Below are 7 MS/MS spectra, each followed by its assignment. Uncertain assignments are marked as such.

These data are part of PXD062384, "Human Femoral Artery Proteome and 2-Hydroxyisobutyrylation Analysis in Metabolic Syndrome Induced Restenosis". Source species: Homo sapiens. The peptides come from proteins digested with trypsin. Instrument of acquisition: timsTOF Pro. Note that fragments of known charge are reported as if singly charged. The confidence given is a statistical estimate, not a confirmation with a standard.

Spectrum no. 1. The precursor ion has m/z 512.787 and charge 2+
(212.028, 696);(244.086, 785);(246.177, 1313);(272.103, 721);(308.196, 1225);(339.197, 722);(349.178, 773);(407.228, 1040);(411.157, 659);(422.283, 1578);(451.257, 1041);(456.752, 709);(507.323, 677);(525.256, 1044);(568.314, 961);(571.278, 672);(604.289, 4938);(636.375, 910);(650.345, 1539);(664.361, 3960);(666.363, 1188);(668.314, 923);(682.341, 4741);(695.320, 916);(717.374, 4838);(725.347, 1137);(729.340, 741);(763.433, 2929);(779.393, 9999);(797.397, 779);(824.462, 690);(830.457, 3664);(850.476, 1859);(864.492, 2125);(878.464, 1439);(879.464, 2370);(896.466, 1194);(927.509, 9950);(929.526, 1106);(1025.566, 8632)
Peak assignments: 246.18 (y2), 308.20 (b3), 604.29 (y5), 664.36 (b6), 682.34 (internal PLINED), 717.37 (y6), 779.39 (b7), 830.46 (y7), 878.46 (b8), 927.51 (y8)
Possible sequences:
- PPLINEDVK [99%]
Modifications: none; Share of listed intensity explained: 53%; Species: Homo sapiens

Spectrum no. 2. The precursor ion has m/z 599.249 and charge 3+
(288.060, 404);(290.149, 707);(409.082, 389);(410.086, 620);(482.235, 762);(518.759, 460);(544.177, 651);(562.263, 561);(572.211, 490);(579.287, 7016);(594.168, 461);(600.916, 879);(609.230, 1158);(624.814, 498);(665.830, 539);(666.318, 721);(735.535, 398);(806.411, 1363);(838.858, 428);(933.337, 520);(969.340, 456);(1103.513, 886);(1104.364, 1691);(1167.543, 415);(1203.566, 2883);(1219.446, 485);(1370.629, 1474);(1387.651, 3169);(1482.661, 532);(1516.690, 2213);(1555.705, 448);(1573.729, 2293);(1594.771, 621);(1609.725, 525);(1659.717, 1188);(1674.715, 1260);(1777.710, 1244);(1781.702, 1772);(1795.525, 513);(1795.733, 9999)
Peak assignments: 290.15 (y5(2+)), 409.08 (b3), 482.24 (y4), 544.18 (b9-17(2+)), 562.26 (y5-17), 579.29 (y5), 594.17 (b5), 609.23 (b10(2+)), 665.83 (y11(2+)), 806.41 (y7), 1103.51 (y9), 1104.36 (b9), 1370.63 (y12-17), 1387.65 (y12), 1516.69 (y13), 1555.71 (y14-18), 1573.73 (y14), 1795.73 (precursor)
Possible sequences:
- C[+119.0041]GEGQVC[+57.0215]HNLPGSYR [85%]
- something else [15%]
Modifications: cysteinylation on C1 and carbamidomethylation on C7; Share of listed intensity explained: 67%; Species: Homo sapiens

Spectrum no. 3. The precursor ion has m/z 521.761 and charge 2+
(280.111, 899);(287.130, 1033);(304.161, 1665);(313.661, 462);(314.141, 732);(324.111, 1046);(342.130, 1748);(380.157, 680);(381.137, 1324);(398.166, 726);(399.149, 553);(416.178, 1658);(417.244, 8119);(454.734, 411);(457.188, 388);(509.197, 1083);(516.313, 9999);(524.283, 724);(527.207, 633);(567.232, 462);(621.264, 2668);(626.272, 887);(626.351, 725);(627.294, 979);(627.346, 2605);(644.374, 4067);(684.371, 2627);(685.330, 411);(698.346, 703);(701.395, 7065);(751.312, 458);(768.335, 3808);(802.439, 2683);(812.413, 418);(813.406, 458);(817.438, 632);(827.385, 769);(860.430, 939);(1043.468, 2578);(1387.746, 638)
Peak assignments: 304.16 (y2), 342.13 (b3), 381.14 (b4-18), 399.15 (b4), 416.18 (internal ETGQ), 417.24 (y3), 509.20 (b5-18), 516.31 (y4), 527.21 (b5), 626.27 (b6), 627.35 (y5-17), 644.37 (y5), 684.37 (y6-17), 701.40 (y6), 802.44 (y7)
Possible sequences:
- E[-18.0106]ETGQVLER [45%]
- EE[-18.0106]TGQVLER [45%]
Species: Homo sapiens

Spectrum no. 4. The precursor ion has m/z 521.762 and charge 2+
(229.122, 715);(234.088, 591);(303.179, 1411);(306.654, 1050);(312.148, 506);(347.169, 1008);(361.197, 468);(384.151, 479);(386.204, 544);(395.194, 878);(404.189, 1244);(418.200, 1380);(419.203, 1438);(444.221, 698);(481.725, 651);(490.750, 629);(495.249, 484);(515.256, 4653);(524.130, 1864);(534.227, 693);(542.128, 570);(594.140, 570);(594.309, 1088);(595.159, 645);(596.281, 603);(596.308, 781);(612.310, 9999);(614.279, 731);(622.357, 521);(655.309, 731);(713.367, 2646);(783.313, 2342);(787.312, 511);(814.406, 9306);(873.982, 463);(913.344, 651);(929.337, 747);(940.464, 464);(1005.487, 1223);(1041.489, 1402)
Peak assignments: 229.12 (b2), 303.18 (y2), 306.65 (y5(2+)), 418.20 (y3), 515.26 (y4), 612.31 (y5), 713.37 (y6), 814.41 (y7)
Possible sequences:
- EVTTPPN[+0.9840]QR [95%]
Modifications: deamidation on N7; Share of listed intensity explained: 54%; Species: Homo sapiens

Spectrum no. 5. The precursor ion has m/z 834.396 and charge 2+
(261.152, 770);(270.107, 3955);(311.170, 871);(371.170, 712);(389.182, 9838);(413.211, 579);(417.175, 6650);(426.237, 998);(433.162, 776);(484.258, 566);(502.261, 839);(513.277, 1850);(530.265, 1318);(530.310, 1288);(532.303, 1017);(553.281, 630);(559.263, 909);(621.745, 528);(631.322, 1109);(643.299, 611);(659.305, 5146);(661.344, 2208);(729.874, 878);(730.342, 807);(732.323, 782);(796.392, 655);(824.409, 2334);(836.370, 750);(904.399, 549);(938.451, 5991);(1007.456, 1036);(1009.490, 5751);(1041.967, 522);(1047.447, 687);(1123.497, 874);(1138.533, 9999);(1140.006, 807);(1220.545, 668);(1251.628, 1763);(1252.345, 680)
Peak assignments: 270.11 (b3), 389.18 (a4), 417.18 (b4), 513.28 (y4-17), 530.27 (b5), 530.31 (y4), 659.31 (b6), 661.34 (y5), 730.34 (b7), 824.41 (y6), 938.45 (y7), 1007.46 (b9), 1009.49 (y8), 1138.53 (y9), 1251.63 (y10)
Possible sequences:
- [+26.0157]-AGDFLEANYMNLQR [90%]
Modifications: an acetaldehyde adduct on the N-terminus; Share of listed intensity explained: 76%; Species: Homo sapiens

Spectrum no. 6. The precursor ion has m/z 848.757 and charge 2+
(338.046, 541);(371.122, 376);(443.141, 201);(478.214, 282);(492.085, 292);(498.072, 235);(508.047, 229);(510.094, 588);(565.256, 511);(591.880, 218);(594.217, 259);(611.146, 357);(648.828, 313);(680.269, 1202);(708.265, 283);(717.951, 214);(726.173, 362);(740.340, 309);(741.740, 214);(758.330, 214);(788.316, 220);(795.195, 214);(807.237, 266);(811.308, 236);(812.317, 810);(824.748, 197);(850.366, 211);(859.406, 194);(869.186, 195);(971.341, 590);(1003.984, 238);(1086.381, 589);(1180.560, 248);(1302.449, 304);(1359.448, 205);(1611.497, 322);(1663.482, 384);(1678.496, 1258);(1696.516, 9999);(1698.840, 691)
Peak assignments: 338.05 (b2), 478.21 (y4), 492.09 (b4-18), 510.09 (b4), 565.26 (y5), 594.22 (y10(2+)), 611.15 (b5), 680.27 (y6), 726.17 (b6), 811.31 (y7), 971.34 (y8), 1086.38 (y9), 1302.45 (y11), 1359.45 (y12), 1696.52 (precursor)
Possible sequences:
- C[+119.0041]DGDTDC[+57.0215]MDSSDEK [85%]
- something else [15%]
Modifications: cysteinylation on C1 and carbamidomethylation on C7; Share of listed intensity explained: 66%; Species: Homo sapiens

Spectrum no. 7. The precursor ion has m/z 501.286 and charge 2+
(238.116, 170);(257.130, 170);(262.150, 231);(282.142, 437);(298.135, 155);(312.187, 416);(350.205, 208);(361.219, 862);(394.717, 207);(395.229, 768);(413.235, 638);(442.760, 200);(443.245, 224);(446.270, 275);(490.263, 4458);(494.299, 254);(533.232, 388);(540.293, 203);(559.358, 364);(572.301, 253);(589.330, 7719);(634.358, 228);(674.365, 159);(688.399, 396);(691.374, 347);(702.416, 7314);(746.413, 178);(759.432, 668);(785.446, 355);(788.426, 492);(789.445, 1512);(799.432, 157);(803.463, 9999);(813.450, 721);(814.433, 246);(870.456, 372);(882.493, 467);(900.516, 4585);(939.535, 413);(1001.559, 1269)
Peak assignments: 262.15 (y2), 282.14 (b3-18), 361.22 (y3), 395.23 (b4-18), 413.24 (b4), 490.26 (y4), 494.30 (b5-18), 572.30 (y5-17), 589.33 (y5), 702.42 (y6), 785.45 (y7-18), 803.46 (y7), 900.52 (y8), 1001.56 (precursor)
Possible sequences:
- TPTLVEVSR [99%]
Modifications: none; Share of listed intensity explained: 81%